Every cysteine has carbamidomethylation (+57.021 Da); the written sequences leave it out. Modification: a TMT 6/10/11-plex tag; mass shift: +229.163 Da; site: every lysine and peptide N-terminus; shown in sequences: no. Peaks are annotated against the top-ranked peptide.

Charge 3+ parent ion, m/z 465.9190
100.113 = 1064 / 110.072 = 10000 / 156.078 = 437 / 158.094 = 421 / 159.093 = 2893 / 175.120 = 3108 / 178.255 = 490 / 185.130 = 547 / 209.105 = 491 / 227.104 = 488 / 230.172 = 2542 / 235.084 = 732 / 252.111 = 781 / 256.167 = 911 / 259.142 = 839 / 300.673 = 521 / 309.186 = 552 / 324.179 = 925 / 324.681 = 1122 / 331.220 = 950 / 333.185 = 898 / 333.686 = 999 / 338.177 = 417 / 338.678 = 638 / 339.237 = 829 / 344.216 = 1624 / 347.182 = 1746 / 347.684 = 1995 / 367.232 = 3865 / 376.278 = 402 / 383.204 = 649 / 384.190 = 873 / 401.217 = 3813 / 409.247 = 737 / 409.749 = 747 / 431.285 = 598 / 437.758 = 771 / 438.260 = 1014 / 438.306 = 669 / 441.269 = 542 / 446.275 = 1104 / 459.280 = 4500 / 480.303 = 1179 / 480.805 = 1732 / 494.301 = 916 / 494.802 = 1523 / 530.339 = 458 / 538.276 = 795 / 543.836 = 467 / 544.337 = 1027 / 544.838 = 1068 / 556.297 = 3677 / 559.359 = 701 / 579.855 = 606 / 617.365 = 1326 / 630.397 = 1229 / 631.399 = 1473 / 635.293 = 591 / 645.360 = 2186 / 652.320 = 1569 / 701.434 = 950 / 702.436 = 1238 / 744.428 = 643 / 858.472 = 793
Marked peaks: 110.07 is imm(H), 158.09 is y1-17, 159.09 is imm(W), 175.12 is y1, 227.10 is int(PE), 230.17 is intact tag, 252.11 is int(NH), 331.22 is b1, 383.20 is y3-18, 384.19 is y3-17, 401.22 is y3, 431.29 is a2, 441.27 is b2-18, 459.28 is b2, 538.28 is y4, 617.37 is a3, 635.29 is y5-17, 645.36 is b3, 652.32 is y5, 744.43 is b4, 858.47 is b5
Likeliest peptide: TQWVNHPER [99%]
Formula: C59[13C]4H95N18[15N]O17
Share of listed intensity explained: 47%
Bonds covered: 7 of 8
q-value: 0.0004
Organism: Desulfitobacterium hafniense
Observed mass: 1394.735 Da

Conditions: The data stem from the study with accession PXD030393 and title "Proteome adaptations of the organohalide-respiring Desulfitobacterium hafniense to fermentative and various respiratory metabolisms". The sample analysed here came from Desulfitobacterium hafniense DCB-2. Sample details: strain: DCB-2; material: cells; extract: OFF-Gel peptide fraction; fraction: 09. Digestion: trypsin. Fragmentation by HCD; spectra measured on Orbitrap Fusion Lumos.